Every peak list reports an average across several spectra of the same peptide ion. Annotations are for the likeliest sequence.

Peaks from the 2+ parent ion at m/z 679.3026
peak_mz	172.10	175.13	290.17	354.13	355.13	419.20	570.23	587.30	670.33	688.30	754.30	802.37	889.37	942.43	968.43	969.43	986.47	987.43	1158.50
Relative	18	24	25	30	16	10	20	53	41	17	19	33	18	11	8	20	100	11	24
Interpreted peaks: 172.10 [a(2)]; 175.13 [y(1)]; 290.17 [y(2)]; 354.13 [b(4)-18]; 419.20 [y(3)]; 570.23 [y(5)-17]; 587.30 [y(5)]; 688.30 [y(6)]; 754.30 [b(8)-17]; 802.37 [y(7)]; 889.37 [y(8)]; 968.43 [y(9)-18]; 969.43 [y(9)-17]; 986.47 [y(9)]; 987.43 [y(9)+i]; 1158.50 [y(11)]
Top hit: QAGDPSNTPAEDR
Estimated confidence: firm
PTMs: none; Formula: C53H84N18O24; Monoisotopic mass: 1356.5906 Da; Cleavages seen: 9 of 12

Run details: Sample origin: Rattus norvegicus. The peptide ions were fragmented by CID. Low-resolution MS/MS; allow 0.5 m/z on fragment masses.